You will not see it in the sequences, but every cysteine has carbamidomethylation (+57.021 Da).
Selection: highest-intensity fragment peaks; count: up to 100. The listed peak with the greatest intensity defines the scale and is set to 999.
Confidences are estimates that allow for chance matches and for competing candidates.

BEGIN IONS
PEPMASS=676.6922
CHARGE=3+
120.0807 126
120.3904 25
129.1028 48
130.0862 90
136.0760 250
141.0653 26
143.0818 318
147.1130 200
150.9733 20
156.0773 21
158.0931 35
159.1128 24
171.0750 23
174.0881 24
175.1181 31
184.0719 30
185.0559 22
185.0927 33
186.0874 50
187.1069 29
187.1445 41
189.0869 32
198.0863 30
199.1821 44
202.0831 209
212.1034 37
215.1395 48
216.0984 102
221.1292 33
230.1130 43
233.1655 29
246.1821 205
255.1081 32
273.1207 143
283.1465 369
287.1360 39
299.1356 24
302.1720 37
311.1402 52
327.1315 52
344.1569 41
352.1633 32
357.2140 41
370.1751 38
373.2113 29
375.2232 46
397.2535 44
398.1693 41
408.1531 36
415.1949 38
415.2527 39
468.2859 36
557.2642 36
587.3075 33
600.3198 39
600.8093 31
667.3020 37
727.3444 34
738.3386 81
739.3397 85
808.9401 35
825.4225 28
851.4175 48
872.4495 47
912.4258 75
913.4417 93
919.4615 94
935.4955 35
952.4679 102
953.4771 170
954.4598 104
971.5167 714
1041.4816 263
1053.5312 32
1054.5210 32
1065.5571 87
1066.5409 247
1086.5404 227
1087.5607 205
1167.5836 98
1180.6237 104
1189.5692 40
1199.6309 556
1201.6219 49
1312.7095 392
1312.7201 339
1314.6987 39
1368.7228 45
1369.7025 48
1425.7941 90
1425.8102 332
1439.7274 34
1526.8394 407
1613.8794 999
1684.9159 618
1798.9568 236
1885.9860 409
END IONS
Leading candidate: AASNASTLIIDVREPDEVK 99%
Modified residues: none; Theoretical neutral mass: 2027.0535 Da; Share of listed intensity explained: 62%; Backbone bonds with an ion: 16 of 18; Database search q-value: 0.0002; Organism: Trichoplusia ni; Observed mass: 2027.055 Da
Peaks accounted for: 129.10 -> y1-H2O; 130.09 -> y1-NH3; 143.08 -> b2; 147.11 -> y1; 158.09 -> NA-CO internal; 171.08 -> ST-H2O internal; 174.09 -> SN-CO internal; 184.07 -> SN-H2O internal; 186.09 -> NA internal; 187.14 -> TL-CO internal; 189.09 -> ST internal; 202.08 -> SN internal; 212.10 -> b3-H2O; 215.14 -> TL internal; 230.11 -> b3; 246.18 -> y2; 255.11 -> ASN-H2O internal; 273.12 -> ASN internal; 302.17 -> STL internal; 327.13 -> b4-NH3; 344.16 -> b4; 357.21 -> y3-H2O; 373.21 -> ASTL internal; 375.22 -> y3; 398.17 -> b5-NH3; 415.19 -> b5; 415.25 -> STLI internal; 587.31 -> y5; 600.32 -> y10++; 872.45 -> y7; 971.52 -> y8; 1086.54 -> y9; 1199.63 -> y10; 1312.71 -> y11; 1312.72 -> b13; 1425.79 -> y12; 1526.84 -> y13; 1613.88 -> y14; 1684.92 -> y15; 1798.96 -> y16; 1885.99 -> y17

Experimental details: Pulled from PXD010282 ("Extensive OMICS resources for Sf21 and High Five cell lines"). The study's record names Spodoptera frugiperda and Trichoplusia ni. Experimental condition: strain: High Five; material: cells; extract: tryptic peptides, high pH reversed-phase prefractionated; method: MaxQuant Andromeda peak list, HCD FTMS. Protein digestion was performed with trypsin. Peaks come from MaxQuant's processed lists, in which most multiply charged fragments are given as 1+.